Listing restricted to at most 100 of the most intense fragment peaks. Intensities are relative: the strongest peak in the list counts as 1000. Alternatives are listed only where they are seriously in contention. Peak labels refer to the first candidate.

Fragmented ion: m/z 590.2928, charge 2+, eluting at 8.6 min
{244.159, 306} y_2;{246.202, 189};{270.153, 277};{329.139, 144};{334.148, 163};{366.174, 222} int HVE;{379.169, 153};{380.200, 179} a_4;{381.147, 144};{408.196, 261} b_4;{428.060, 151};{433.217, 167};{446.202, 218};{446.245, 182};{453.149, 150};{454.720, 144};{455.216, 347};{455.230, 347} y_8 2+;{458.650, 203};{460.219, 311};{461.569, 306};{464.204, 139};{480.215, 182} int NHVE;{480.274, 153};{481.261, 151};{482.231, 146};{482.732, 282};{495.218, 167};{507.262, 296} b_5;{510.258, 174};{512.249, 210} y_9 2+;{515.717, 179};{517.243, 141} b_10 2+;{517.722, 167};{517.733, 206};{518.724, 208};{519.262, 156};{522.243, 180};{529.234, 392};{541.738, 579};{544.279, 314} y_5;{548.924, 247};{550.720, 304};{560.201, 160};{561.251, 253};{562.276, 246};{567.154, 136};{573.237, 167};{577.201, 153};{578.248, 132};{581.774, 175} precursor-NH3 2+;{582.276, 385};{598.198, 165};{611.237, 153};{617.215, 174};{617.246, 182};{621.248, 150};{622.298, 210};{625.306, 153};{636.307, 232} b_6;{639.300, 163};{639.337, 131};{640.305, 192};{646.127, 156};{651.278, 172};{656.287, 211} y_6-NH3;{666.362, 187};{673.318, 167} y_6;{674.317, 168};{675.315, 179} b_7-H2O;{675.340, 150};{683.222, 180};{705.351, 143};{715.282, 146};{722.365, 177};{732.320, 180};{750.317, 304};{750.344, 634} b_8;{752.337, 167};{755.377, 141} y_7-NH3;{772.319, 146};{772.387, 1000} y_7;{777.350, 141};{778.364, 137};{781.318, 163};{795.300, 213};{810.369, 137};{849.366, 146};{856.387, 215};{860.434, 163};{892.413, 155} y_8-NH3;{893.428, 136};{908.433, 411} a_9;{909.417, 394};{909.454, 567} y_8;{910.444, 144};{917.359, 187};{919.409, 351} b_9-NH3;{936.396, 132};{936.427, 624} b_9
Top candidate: GVNHVEGGWPK
Estimated probability: 99%
Mods: none; Calculated monoisotopic mass: 1178.5833 Da; Precursor error: -10.3 ppm; Neutral mass: 1178.571 Da; Order not shown by the fragments: G1-V2

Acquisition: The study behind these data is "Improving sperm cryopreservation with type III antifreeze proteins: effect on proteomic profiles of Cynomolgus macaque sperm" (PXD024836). Sample conditions: organism: Macaca fascicularis; material: sperm. Protease: trypsin. The instrument used was timsTOF Pro.